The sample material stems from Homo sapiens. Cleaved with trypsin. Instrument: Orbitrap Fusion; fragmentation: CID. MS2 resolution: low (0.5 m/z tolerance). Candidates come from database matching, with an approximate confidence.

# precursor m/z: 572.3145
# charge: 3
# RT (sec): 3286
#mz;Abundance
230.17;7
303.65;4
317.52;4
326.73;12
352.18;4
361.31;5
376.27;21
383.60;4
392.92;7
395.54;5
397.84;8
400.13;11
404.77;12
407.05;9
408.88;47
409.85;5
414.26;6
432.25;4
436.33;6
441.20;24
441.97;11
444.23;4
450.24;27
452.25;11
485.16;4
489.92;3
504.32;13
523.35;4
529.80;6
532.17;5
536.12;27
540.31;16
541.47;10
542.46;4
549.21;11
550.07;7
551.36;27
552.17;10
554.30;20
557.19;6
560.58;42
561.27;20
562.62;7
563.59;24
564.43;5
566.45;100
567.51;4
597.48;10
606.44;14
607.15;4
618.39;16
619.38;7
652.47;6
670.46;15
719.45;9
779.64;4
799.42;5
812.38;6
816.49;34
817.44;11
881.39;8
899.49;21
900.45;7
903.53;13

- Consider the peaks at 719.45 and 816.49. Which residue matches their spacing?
  The difference is 97.04, which corresponds to proline (P), residue mass 97.05.

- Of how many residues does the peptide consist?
  It has 11 residues.

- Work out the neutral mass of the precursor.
  By the relation M = (m/z − 1.00728) × 3, M is 1713.922 Da.

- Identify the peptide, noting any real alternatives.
  (tmt)-ALHTC(cam)SPTNQK(tmt), very strong, 99%

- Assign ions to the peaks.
  326.73  b4^2
376.27  y1
407.05  b5^2
408.88  y5^2
414.26  b2
441.20  b6-H2O^2
450.24  b6^2
452.25  y6^2
504.32  y2
540.31  b8-H2O^2
549.21  b8^2
551.36  b3
552.17  b3+i
566.45  parent-H2O^3
597.48  b9-H2O^2
606.44  b9^2
618.39  y3
619.38  y3+i
652.47  b4
670.46  b10^2
719.45  y4
799.42  y5-NH3
812.38  b5
816.49  y5
817.44  y5+i
899.49  b6
900.45  b6+i
903.53  y6

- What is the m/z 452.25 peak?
  The peak at m/z 452.25 is y6^2: the last 6 residues (SPTNQK), charge 2+.

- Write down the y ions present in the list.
  y1, y2, y3, y4, y5 and y6.

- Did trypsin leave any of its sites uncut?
  The peptide contains none.

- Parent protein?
  Isoform 2 of Potassium voltage-gated channel subfamily KQT member 5 (KCNQ5, Q9NR82-2), residues 399 to 409.